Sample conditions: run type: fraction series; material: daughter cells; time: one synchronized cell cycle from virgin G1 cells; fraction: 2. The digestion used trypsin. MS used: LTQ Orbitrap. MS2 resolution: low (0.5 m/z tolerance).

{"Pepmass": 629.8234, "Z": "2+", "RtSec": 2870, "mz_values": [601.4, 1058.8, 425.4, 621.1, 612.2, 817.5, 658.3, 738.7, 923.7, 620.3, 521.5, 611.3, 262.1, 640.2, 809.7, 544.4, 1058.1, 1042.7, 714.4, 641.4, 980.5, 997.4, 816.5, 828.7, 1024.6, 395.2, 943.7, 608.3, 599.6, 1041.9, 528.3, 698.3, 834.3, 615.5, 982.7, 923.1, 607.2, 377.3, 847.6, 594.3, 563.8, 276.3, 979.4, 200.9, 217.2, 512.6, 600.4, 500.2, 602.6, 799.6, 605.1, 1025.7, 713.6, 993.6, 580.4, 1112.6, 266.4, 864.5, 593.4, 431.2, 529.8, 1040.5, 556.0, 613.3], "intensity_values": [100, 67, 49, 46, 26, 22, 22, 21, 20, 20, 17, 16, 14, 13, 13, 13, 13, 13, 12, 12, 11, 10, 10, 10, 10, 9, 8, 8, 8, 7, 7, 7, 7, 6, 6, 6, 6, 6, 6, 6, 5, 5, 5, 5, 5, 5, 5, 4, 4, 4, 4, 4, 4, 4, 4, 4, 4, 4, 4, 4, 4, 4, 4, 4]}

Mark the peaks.
ion	m/z
b5-NH3	528.3
y4	544.4
y5	601.4
precursor-H2O++	621.1
b6-H2O	640.2
b6	658.3
b7-NH3	698.3
y6	714.4
y7 or b8	828.7
y8	943.7
y9-H2O	1040.5
y9	1058.8

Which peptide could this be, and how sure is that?
#1 SIDDNIGLYSR(+6.02) (confident)

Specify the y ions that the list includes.
y4, y5, y6, y8 and y9.

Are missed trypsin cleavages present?
Zero missed sites.